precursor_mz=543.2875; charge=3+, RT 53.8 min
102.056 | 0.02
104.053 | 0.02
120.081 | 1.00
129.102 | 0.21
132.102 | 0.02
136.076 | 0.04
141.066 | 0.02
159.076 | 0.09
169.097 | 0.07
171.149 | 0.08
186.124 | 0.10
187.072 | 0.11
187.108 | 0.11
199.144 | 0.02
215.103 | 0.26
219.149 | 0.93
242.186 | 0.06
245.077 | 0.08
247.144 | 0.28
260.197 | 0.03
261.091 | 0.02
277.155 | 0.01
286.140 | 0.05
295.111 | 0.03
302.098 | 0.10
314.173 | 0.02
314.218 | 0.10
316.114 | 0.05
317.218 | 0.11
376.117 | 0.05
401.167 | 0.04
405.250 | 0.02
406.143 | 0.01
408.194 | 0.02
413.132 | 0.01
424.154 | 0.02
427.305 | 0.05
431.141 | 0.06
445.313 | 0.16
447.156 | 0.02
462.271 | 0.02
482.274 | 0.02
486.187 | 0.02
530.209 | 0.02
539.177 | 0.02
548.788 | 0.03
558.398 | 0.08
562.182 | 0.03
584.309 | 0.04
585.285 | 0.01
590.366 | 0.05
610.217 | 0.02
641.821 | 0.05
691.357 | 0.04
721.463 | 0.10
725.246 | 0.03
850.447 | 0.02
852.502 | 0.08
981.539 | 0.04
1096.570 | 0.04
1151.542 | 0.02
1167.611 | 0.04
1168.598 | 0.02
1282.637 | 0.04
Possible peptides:
1. FVVDADEMYLKGKL, almost certain, 99%
Formula: C75H118N16O22S; Calculated monoisotopic mass: 1626.8327 Da; Error: +4.9 ppm; Matched intensity: 90%; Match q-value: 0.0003; Order not fixed by the main ion series: F1-V2
Fragment ions:
102.056 | 0.02 E immonium
104.053 | 0.02 M immonium
120.081 | 1.00 F immonium
129.102 | 0.21 n/a
132.102 | 0.02 y1
136.076 | 0.04 Y immonium
141.066 | 0.02 n/a
159.076 | 0.09 internal DA-CO
169.097 | 0.07 n/a
171.149 | 0.08 internal VV-CO
186.124 | 0.10 internal KG
187.072 | 0.11 internal DA
187.108 | 0.11 internal VD-CO
199.144 | 0.02 internal VV
215.103 | 0.26 internal VD
219.149 | 0.93 a2
242.186 | 0.06 y2-H2O
245.077 | 0.08 internal DE
247.144 | 0.28 b2
260.197 | 0.03 y2
261.091 | 0.02 internal EM
277.155 | 0.01 internal YL
286.140 | 0.05 internal VDA
295.111 | 0.03 internal MY
302.098 | 0.10 internal DAD
314.173 | 0.02 internal VVD
314.218 | 0.10 internal KGK
316.114 | 0.05 internal ADE
317.218 | 0.11 y3
376.117 | 0.05 internal DEM
401.167 | 0.04 internal VDAD
405.250 | 0.02 internal YLK
406.143 | 0.01 internal EMY-H2O
408.194 | 0.02 internal MYL
413.132 | 0.01 n/a
424.154 | 0.02 internal EMY
427.305 | 0.05 y4-H2O
431.141 | 0.06 internal DADE
445.313 | 0.16 y4
447.156 | 0.02 internal ADEM
462.271 | 0.02 internal YLKG
482.274 | 0.02 y8-H2O²⁺
486.187 | 0.02 n/a
530.209 | 0.02 n/a
539.177 | 0.02 internal DEMY
548.788 | 0.03 y9²⁺
558.398 | 0.08 y5
562.182 | 0.03 n/a
584.309 | 0.04 y10²⁺
585.285 | 0.01 n/a
590.366 | 0.05 n/a
610.217 | 0.02 n/a
641.821 | 0.05 y11²⁺
691.357 | 0.04 y12²⁺
721.463 | 0.10 y6
725.246 | 0.03 n/a
850.447 | 0.02 n/a
852.502 | 0.08 y7
981.539 | 0.04 y8
1096.570 | 0.04 y9
1151.542 | 0.02 n/a
1167.611 | 0.04 y10
1168.598 | 0.02 n/a
1282.637 | 0.04 y11

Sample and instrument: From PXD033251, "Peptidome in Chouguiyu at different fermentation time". This sample is of Siniperca chuatsi origin. Recorded for this sample: material: fermented fish (Chouguiyu); treatment: spontaneous fermentation; time: 8 days fermentation; extract: peptide extract (0.01 M HCl, ethanol deproteinised). Take into account that no protease digestion was applied to these peptides. The fragmentation method was HCD, and the measurements were made on Q Exactive HF.